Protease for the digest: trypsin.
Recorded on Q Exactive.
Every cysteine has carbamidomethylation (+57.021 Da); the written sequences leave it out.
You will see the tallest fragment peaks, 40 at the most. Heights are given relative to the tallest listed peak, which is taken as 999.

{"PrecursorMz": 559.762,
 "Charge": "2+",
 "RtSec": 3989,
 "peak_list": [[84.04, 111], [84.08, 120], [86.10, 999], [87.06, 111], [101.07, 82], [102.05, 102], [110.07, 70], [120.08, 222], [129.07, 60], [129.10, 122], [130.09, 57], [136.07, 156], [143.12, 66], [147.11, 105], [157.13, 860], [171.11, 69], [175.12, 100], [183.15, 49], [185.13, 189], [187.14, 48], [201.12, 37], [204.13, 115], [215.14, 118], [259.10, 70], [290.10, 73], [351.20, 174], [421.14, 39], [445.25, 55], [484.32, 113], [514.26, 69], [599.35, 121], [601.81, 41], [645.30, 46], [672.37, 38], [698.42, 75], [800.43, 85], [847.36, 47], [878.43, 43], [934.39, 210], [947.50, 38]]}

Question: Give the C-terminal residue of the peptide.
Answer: K, that is, lysine.

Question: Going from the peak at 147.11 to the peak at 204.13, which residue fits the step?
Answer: For a gap of 57.02, the match is glycine (G), with residue mass 57.02.

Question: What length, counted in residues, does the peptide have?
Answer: Peptide length = 10 residues.

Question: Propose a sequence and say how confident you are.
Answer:
- AISSDMYFGK, 99%

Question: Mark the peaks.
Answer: y1 (147.11) | y2 (204.13) | y3 (351.20) | y4 (514.26) | y5 (645.30) | y7 (847.36) | y8 (934.39) | b2 (185.13) | y1-H2O (129.10) | y1-NH3 (130.09) | a2 (157.13) | IS internal (201.12) | SSD internal (290.10) | SSDM internal (421.14) | immonium K-NH3 (84.08) | immonium L/I (86.10) | immonium F (120.08) | immonium Y (136.07)

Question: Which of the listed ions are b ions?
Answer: b2.

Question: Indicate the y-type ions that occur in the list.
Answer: y1, y2, y3, y4, y5, y7 and y8.